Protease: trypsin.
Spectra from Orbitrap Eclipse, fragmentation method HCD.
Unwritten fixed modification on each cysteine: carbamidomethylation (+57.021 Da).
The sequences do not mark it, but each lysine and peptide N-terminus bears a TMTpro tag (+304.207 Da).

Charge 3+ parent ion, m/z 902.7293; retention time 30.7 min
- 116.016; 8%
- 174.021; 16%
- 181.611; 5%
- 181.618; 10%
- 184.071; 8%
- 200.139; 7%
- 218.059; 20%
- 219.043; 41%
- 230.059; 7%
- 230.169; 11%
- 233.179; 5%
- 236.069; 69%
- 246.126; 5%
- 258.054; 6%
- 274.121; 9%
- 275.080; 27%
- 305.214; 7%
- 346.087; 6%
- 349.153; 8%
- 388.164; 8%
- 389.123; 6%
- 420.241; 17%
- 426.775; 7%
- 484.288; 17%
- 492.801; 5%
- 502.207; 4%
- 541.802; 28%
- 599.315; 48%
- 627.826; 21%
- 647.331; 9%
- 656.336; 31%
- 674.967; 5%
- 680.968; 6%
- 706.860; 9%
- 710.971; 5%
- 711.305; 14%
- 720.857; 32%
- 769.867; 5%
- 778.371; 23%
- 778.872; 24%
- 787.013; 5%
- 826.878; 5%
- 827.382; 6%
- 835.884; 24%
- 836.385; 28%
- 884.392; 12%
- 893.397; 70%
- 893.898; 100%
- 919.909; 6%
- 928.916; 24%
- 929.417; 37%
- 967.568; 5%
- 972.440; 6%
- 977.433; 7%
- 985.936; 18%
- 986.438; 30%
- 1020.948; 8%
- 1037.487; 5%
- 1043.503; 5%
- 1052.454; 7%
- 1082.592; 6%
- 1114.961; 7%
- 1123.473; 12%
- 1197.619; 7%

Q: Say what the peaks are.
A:
y2	236.069
y3	349.153
b1	420.241
b2 2+	426.775
b3	967.568
b3 2+	484.288
b4	1082.592
b4 2+	541.802
b5	1197.619
b5 2+	599.315
b6 2+	627.826
b7 2+	656.336
b8 2+	720.857
b9 2+	778.371
b10 2+	835.884
b11 2+	893.397
b12 2+	928.916
b13 2+	985.936
y2-H2O	218.059
b7-H2O 2+	647.331
b10-H2O 2+	826.878
b11-H2O 2+	884.392
b12-H2O 2+	919.909
internal IC-CO	246.126
internal IC	274.121
internal NC	275.080
internal DDD	346.087
internal CNL	388.164
internal NCN	389.123
internal NCNL	502.207
intact tag	305.214
b9 2+ M+1	778.872
b10-H2O 2+ M+1	827.382
b10 2+ M+1	836.385
b11 2+ M+1	893.898
b12 2+ M+1	929.417
b13 2+ M+1	986.438

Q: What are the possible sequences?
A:
1) DKDDDGGEDDDANCNLICG, probability 99%

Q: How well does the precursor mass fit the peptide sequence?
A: The calculated value is m/z 902.7299, and the resulting error is -0.6 ppm.

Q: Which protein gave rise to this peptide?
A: ATP-dependent RNA helicase A (DHX9, Q08211), residues 595 to 613.

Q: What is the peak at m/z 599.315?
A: m/z 599.315 is due to b5 2+, that is, the first 5 residues (DKDDD), charge 2+.

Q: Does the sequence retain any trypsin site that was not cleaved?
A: The peptide has 1, after K2.